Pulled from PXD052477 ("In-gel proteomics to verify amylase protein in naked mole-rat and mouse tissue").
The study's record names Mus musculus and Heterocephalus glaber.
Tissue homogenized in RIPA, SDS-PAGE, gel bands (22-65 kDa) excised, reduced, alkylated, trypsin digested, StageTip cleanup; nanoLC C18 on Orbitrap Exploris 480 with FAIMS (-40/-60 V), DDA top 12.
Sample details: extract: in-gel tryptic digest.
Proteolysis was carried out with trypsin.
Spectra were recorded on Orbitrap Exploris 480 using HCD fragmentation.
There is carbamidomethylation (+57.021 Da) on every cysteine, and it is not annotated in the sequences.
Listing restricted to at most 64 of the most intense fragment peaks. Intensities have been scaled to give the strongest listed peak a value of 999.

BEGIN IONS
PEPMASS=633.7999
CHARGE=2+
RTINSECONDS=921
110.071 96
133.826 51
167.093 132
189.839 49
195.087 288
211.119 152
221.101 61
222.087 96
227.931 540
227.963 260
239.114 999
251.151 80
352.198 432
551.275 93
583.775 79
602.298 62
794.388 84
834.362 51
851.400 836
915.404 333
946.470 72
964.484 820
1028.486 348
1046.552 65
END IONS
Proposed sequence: THLGSYTQGM(+15.99)R
Posterior probability: 60%
Other possibilities: another sequence or form, 40%
Precursor neutral mass: 1265.585 Da
Assignments:
- b2, 239.114
- y8-CH4SO, 851.400
- y9-CH4SO, 964.484
- b3, 352.198
- y9, 1028.486
- y8, 915.404
- a2, 211.119
- H immonium, 110.071
- b2-H2O, 221.101